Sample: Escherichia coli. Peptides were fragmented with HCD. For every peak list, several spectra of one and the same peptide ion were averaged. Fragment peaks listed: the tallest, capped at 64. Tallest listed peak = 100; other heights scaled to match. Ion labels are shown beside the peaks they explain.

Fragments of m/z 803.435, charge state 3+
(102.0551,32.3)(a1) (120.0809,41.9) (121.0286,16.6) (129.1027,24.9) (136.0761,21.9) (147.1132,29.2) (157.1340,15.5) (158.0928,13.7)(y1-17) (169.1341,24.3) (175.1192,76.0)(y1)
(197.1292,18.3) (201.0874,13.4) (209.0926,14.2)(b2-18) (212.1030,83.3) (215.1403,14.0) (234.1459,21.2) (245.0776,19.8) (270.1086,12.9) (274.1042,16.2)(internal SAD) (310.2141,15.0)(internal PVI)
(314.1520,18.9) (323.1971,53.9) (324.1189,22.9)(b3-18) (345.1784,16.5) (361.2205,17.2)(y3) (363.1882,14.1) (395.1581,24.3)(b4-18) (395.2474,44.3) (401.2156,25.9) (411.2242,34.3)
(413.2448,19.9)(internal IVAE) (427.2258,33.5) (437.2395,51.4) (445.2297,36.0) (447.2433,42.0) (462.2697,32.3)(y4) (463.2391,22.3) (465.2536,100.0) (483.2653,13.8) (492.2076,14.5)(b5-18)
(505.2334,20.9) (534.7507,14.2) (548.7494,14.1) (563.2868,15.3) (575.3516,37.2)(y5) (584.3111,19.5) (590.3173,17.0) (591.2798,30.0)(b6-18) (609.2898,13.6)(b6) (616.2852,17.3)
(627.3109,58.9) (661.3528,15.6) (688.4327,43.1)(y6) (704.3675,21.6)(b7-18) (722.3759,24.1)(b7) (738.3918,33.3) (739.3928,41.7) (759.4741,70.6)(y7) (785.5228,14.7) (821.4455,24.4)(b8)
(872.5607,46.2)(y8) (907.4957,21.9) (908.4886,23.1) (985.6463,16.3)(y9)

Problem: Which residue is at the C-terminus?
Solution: Residue: arginine (R).

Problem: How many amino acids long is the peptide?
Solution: 23 residues.

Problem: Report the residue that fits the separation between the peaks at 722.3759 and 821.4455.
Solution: Difference 99.0696, in line with valine (V) (residue mass 99.0684).

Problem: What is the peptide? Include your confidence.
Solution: EPDAPVIVAESADELLALLTSVR [0.99]

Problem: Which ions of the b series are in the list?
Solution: b6, b7 and b8.

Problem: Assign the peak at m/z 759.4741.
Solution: That peak, m/z 759.4741, is y7: the last 7 residues (ALLTSVR), charge 1+.

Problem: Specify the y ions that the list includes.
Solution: y1, y3, y4, y5, y6, y7, y8 and y9.